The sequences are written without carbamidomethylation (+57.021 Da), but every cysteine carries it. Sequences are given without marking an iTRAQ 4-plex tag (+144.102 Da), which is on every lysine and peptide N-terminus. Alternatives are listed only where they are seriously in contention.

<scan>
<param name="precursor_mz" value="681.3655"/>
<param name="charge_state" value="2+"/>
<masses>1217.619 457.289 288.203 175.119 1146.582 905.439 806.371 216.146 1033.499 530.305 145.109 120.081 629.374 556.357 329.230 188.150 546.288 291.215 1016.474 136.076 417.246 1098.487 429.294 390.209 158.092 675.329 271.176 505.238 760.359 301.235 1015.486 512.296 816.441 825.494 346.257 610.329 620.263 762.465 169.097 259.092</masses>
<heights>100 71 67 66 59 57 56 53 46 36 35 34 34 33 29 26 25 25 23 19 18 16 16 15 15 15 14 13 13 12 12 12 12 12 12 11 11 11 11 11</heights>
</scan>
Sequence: ALQVMEEELR
Match confidence: high, 99%
Modified residues: only the fixed ones
Molecular formula: C55[13C]3H100N15[15N]O19S
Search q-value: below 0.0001
Source protein: Golgb1 protein (Golgb1, B2RWW2)
Protein's organism: Mus musculus
Peak assignments:
mz,ion
145.109,tag ion
158.092,y1-NH3+
175.119,y1+
188.150,a1+
216.146,b1+
259.092,int. EE
271.176,y2-NH3+
288.203,y2+
301.235,a2+
329.230,b2+
417.246,y3+
429.294,a3+
457.289,b3+
546.288,y4+
556.357,b4+
675.329,y5+
806.371,y6+
816.441,b6+
905.439,y7+
1015.486,y8-H2O+
1016.474,y8-NH3+
1033.499,y8+
1146.582,y9+

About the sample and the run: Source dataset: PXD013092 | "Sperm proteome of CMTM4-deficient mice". Organism of origin: Mus musculus. The sample: material: sperm; itraq mix: Cmtm4 knockout and wild type. The proteins underwent trypsin digestion. Instrument | Q Exactive.